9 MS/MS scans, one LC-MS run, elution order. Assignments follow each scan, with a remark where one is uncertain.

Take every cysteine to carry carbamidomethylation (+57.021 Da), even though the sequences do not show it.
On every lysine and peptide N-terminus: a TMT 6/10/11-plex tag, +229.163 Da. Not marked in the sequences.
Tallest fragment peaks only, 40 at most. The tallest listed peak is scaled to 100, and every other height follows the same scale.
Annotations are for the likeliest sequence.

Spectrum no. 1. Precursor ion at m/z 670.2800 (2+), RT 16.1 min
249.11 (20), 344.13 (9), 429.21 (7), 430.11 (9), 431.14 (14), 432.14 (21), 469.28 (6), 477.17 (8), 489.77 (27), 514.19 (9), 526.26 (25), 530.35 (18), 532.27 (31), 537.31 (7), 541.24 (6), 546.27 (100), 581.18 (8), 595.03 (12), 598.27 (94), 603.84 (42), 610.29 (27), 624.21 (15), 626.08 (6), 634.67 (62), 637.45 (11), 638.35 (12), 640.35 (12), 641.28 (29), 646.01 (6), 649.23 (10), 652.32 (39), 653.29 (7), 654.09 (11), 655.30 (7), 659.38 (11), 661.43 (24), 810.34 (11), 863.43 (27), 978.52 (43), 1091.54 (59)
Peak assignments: y2 = 249.11, y4 = 477.17, y5 = 624.21, y7 = 810.34, b3 = 530.35, b4 = 659.38, b6 = 863.43, b7 = 978.52, b8 = 1091.54, b4-H2O = 641.28, b1 or y3-H2O = 344.13, prec-H2O²⁺ = 661.43
Peptide call: NGEEGM(ox)DIDD
Match probability: 0.99
Cleavages seen: 6 of 9

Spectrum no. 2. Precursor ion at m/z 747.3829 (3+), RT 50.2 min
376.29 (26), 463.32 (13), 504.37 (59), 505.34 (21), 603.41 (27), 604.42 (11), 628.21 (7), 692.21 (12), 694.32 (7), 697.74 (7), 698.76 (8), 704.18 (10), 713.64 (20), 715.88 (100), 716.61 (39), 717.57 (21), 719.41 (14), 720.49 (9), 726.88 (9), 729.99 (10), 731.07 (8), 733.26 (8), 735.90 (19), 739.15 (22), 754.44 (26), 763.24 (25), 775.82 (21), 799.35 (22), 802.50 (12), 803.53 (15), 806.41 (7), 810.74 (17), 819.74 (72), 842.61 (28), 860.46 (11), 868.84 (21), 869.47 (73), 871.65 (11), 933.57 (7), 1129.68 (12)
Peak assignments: y1 = 376.29, y2 = 504.37, y3 = 603.41, y4 = 716.61, b5 = 719.41, b6 = 806.41, b13²⁺ = 713.64, b14²⁺ = 763.24, b15²⁺ = 819.74, b16²⁺ = 868.84, y2 isotope = 505.34, y3 isotope = 604.42, y4 isotope = 717.57
Peptide call: N(deam)GSTESSSGDGDTVLVQK
Match probability: 0.85
Cleavages seen: 7 of 17

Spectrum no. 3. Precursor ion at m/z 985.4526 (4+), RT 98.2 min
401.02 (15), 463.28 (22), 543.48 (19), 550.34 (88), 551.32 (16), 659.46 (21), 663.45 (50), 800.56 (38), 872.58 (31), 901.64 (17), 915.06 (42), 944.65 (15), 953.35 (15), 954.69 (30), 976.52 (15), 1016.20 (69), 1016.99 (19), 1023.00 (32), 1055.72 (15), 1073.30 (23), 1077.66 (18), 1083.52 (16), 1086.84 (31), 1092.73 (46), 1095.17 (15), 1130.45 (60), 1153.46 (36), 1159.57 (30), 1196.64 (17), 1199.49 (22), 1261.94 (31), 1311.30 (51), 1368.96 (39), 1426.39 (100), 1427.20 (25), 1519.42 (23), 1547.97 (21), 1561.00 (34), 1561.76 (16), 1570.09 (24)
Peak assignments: y2 = 463.28, y3 = 550.34, y4 = 663.45, y5 = 800.56, y5²⁺ = 401.02, y6 = 901.64, y9²⁺ = 659.46, y15²⁺ = 954.69, y17²⁺ = 1055.72, y25³⁺ = 1023.00, y27³⁺ = 1095.17, y30³⁺ = 1199.49, b6 = 872.58, b8²⁺ = 543.48, b14²⁺ = 915.06, b16²⁺ = 1016.20, b17²⁺ = 1073.30, b18²⁺ = 1153.46, b19²⁺ = 1196.64, b22²⁺ = 1311.30, b23²⁺ = 1368.96, b24²⁺ = 1426.39, b25²⁺ = 1519.42, b26²⁺ = 1570.09, b27³⁺ = 1092.73, b28³⁺ = 1130.45, b29³⁺ = 1159.57, y3 isotope = 551.32
Peptide call: IALESEGRPEEQMESDNCSGGDDDWTHLSSK at M+1
Match probability: 0.80
Competing matches: IALESEGRPEEQMESDN(deam)CSGGDDDWTHLSSK 0.05

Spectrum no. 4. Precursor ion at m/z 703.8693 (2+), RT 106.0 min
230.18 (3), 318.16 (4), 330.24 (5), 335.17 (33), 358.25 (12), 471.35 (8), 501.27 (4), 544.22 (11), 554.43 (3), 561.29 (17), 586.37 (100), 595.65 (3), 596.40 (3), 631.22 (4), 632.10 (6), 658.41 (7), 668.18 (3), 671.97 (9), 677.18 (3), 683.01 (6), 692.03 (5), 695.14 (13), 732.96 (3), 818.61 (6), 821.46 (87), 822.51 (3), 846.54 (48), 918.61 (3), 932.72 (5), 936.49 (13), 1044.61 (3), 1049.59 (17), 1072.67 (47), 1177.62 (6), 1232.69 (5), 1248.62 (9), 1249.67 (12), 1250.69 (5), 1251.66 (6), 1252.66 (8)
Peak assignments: y2 = 335.17, y4 = 561.29, y6 = 821.46, y7 = 936.49, y8 = 1049.59, b1 = 358.25, b2 = 471.35, b3 = 586.37, b5 = 846.54, b7 = 1072.67, b8 = 1232.69, y2-NH3 = 318.16, y4-NH3 = 544.22, a1 = 330.24, a5 = 818.61, a7 = 1044.61, prec-H2O²⁺ = 695.14, y6 isotope = 822.51
Peptide call: QLDLFPECR
Match probability: 0.99
Cleavages seen: 6 of 8

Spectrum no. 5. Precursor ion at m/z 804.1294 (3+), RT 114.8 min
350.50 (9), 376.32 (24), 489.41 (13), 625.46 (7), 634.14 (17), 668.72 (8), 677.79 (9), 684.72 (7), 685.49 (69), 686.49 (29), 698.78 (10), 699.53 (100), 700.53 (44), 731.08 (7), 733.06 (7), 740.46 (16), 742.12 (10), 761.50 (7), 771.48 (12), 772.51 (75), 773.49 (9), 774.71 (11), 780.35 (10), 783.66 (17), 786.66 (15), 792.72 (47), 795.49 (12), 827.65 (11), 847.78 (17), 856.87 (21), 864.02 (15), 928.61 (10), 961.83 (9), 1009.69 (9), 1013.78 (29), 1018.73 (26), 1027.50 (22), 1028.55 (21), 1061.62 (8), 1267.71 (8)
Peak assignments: y1 = 376.32, y2 = 489.41, y4 = 699.53, y4²⁺ = 350.50, y5 = 827.65, y6 = 928.61, b4 = 685.49, b9 = 1267.71, b10²⁺ = 677.79, b11²⁺ = 742.12, b12²⁺ = 792.72, b13²⁺ = 856.87, b9-H2O²⁺ = 625.46, b11-H2O²⁺ = 733.06, b12-H2O²⁺ = 783.66, b15²⁺ or y15-H2O²⁺ = 961.83, b4 isotope = 686.49, y4 isotope = 700.53
Peptide call: IQTLPNQN(deam)QSQTQPLLK
Match probability: 0.30
Competing matches: IQTLPN(deam)QNQSQTQPLLK 0.20; IQ(deam)TLPNQNQSQTQPLLK 0.15; IQTLPNQNQ(deam)SQTQPLLK 0.10
These differ only in where the modification sits.

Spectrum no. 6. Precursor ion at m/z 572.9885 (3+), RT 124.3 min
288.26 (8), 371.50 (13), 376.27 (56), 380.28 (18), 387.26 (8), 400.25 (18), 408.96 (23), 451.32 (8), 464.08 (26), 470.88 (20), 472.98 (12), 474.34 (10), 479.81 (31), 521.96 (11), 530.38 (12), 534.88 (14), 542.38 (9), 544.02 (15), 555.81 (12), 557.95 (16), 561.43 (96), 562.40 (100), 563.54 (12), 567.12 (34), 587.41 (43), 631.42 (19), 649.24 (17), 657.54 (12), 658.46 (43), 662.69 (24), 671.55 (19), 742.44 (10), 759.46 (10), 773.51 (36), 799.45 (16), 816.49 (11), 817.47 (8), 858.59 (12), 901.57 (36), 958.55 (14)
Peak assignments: y1 = 376.27, y2 = 562.40, y3 = 631.42, y4 = 759.46, y4²⁺ = 380.28, y5 = 816.49, y5²⁺ = 408.96, y6²⁺ = 472.98, y7²⁺ = 530.38, b2 = 474.34, b3 = 587.41, b4 = 658.46, b5 = 773.51, b5²⁺ = 387.26, b6 = 901.57, b6²⁺ = 451.32, b7 = 958.55, b7²⁺ = 479.81, b8²⁺ = 544.02, b10²⁺ = 671.55, y4-NH3 = 742.44, y5-NH3 = 799.45, b7-H2O²⁺ = 470.88, b8-H2O²⁺ = 534.88, prec-H2O³⁺ = 567.12, y2 isotope = 563.54
Peptide call: MLLADQGQS(-h2o)WK
Match probability: 0.85
Cleavages seen: 9 of 10

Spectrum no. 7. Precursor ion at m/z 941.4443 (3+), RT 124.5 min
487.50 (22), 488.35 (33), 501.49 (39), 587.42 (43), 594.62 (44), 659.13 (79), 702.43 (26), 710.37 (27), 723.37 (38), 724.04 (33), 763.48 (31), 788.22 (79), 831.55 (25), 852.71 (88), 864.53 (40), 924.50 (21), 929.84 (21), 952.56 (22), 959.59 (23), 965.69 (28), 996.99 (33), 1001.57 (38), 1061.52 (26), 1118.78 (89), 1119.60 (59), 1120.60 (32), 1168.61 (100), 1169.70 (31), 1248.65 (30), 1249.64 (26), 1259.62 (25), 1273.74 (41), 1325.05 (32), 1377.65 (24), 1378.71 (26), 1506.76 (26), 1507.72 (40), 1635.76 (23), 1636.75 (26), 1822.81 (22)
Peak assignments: y4 = 488.35, y5 = 587.42, y6 = 702.43, y7 = 831.55, y8 = 959.59, y9 = 1119.60, y10 = 1248.65, y11 = 1377.65, y12 = 1506.76, y13 = 1635.76, b4 = 763.48, b5 = 864.53, b6 = 1001.57, b6²⁺ = 501.49, b7²⁺ = 594.62, b8²⁺ = 659.13, b9²⁺ = 723.37, b10²⁺ = 788.22, b11²⁺ = 852.71, b15²⁺ = 1118.78, b19²⁺ = 1325.05, y9 isotope = 1120.60, y10 isotope = 1249.64, y13 isotope = 1636.75
Peptide call: EYLQTHWEEEECQQ(deam)DVSLLR
Match probability: 0.60
Competing matches: EYLQTHWEEEECQ(deam)QDVSLLR 0.35
These differ only in where the modification sits.

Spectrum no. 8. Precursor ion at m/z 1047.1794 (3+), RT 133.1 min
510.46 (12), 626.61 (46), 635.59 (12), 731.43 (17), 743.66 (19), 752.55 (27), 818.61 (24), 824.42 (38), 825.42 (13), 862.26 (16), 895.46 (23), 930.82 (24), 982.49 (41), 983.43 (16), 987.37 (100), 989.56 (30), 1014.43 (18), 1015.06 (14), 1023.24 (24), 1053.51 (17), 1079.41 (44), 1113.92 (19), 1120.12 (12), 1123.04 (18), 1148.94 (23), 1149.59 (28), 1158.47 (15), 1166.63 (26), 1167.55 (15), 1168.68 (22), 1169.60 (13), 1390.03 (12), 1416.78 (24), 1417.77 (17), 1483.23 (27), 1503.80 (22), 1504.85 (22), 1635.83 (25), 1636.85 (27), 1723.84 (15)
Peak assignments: y7 = 824.42, y8 = 895.46, y9 = 982.49, y10 = 1053.51, y11 = 1166.63, y16 = 1635.83, y16²⁺ = 818.61, y17²⁺ = 862.26, b9 = 1168.68, b10²⁺ = 635.59, b11 = 1416.78, b12 = 1503.80, b12²⁺ = 752.55, b16²⁺ = 930.82, b17²⁺ = 987.37, b19²⁺ = 1079.41, b20²⁺ = 1123.04, b21²⁺ = 1158.47, b25²⁺ = 1390.03, b10-H2O²⁺ = 626.61, y11-NH3 or b21-NH3²⁺ = 1149.59, y7 isotope = 825.42, y9 isotope = 983.43, y11 isotope = 1167.55, b9 isotope = 1169.60, b11 isotope = 1417.77, b12 isotope = 1504.85, y16 isotope = 1636.85
Peptide call: GHTDNITSLTFSPDSGLIASASM(ox)DNSVR at M+1
Match probability: 0.55
Competing matches: GHTDN(deam)ITSLTFSPDSGLIASASM(ox)DNSVR 0.35
The 1 Da shift has two readings: isotope or deamidation.

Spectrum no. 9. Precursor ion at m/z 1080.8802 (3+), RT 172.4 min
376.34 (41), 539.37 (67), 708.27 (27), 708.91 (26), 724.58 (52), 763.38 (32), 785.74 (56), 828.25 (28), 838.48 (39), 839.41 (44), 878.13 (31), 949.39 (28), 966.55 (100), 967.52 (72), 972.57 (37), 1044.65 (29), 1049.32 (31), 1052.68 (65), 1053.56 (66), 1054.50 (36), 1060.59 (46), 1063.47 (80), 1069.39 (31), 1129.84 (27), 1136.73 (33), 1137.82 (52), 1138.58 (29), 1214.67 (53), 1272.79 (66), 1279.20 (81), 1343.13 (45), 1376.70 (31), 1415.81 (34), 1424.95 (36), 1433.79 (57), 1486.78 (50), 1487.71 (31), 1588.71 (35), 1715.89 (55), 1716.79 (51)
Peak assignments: y1 = 376.34, y2 = 539.37, y4 = 724.58, y5 = 838.48, y6 = 966.55, y8 = 1136.73, y12²⁺ = 763.38, y14²⁺ = 878.13, b6 = 972.57, b8 = 1214.67, b10 = 1415.81, b10²⁺ = 708.27, b11 = 1486.78, b13 = 1715.89, y6-NH3 = 949.39, y6 isotope = 967.52, b11 isotope = 1487.71, b13 isotope = 1716.79
Peptide call: FIN(deam)GFYLENSATQSTNSGIQNGQYK
Match probability: 0.80

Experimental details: Taxon: Homo sapiens. Conditions of this sample: run type: fraction series; strain: Jurkat; material: cells; health: T-cell acute lymphoblastic leukemia cell line; time: 4 hours; tmt channels: vehicle (DMSO) x3, ALV1 1 µM, ALV2 1 µM; fraction: 10. Digestion protease: trypsin. The instrument was Orbitrap Fusion Lumos, and the fragmentation method was CID. Low-resolution MS/MS; allow 0.5 m/z on fragment masses.